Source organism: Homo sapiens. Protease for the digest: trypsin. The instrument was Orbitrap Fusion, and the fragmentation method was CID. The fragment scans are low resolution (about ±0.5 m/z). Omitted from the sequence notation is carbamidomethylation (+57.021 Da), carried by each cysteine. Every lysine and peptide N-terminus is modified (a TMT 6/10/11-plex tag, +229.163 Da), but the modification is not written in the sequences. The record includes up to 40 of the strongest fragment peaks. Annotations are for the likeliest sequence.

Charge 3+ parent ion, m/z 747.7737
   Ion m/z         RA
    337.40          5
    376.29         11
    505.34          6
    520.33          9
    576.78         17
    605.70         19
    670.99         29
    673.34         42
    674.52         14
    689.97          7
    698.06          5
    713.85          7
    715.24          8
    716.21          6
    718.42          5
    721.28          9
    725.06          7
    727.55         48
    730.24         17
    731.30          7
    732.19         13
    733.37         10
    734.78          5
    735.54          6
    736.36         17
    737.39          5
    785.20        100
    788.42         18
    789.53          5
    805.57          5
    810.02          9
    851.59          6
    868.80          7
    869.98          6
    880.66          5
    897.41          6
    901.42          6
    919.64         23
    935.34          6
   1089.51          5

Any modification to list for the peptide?
No, there is none to report.

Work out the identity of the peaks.
* 376.29 = y(1)+ +K
* 505.34 = y(2)+ +E
* 673.34 = y(4)+ +PA
* 337.40 = y(4)++
* 788.42 = y(5)+ +D
* 901.42 = y(6)+ +L
* 1089.51 = y(8)+ +GM
* 520.33 = b(7)++
* 576.78 = b(8)++ +L
* 605.70 = b(9)++ +G
* 670.99 = b(10)++ +M
* 727.55 = b(11)++ +L
* 785.20 = b(12)++ +D
* 718.42 = b(11)-H2O++
* 674.52 = y(4)+ isotope
* 789.53 = y(5)+ isotope

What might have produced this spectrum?
  NRELAILLGMLDPAEK, confident, 99%

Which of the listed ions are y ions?
y1, y2, y4, y5, y6 and y8.

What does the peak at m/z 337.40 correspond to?
Identity of m/z 337.40: y(4)++ - the last 4 residues (PAEK), charge 2+.

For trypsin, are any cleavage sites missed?
1, after R2.

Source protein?
Peroxiredoxin-6 (PRDX6, P30041), residues 107 to 122.